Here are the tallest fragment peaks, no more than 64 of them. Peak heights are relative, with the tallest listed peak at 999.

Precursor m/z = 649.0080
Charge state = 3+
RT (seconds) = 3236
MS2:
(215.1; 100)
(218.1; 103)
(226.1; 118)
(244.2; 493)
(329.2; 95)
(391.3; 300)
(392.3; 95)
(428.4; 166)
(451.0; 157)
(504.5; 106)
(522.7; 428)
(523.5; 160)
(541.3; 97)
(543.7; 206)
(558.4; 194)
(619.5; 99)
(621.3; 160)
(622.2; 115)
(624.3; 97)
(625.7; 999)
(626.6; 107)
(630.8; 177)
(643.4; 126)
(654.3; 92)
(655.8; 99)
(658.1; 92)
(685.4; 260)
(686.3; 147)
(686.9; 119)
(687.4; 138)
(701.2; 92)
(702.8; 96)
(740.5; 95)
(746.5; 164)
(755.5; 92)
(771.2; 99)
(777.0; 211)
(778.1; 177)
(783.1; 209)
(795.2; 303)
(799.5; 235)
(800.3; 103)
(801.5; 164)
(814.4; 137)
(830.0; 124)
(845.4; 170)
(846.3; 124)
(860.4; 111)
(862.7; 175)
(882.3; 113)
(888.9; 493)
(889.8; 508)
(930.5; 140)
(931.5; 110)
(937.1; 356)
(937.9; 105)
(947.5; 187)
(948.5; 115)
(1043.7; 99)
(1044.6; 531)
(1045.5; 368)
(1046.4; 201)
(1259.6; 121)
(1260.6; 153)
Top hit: APSTSEISEIEDKGALGIK
Posterior probability: 99%
Modifications: none; Error: -1.5 ppm; Intensity explained: 32%; Cleavages seen: 9 of 18; Neutral mass: 1944.002 Da; Order not fixed by the main ion series: S5-E6, I7-E9, D12-K13, G14-K19
Peak assignments:
558.4	y6
801.5	y8
930.5	y9
1043.7	y10
522.7	y10++
686.9	y13++
795.2	y15++
845.4	y16++
888.9	y17++
625.7	y18+++
541.3	y6-NH3
685.4	b13-H2O++
621.3	b12-H2O++ or y12-H2O++
1259.6	b12 or y12
643.4	prec-H2O+++

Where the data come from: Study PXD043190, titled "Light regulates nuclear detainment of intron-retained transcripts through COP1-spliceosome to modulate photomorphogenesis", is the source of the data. Source organism: Arabidopsis thaliana. Sample details: genotype: DCS5 overexpression (YFP tag); treatment: immunoprecipitation bait DCS5 (YFP tag). The proteins underwent trypsin digestion. Peptides were fragmented with HCD and the spectra were recorded on Orbitrap Fusion. Fragment masses are of low resolution, good to about 0.5 m/z.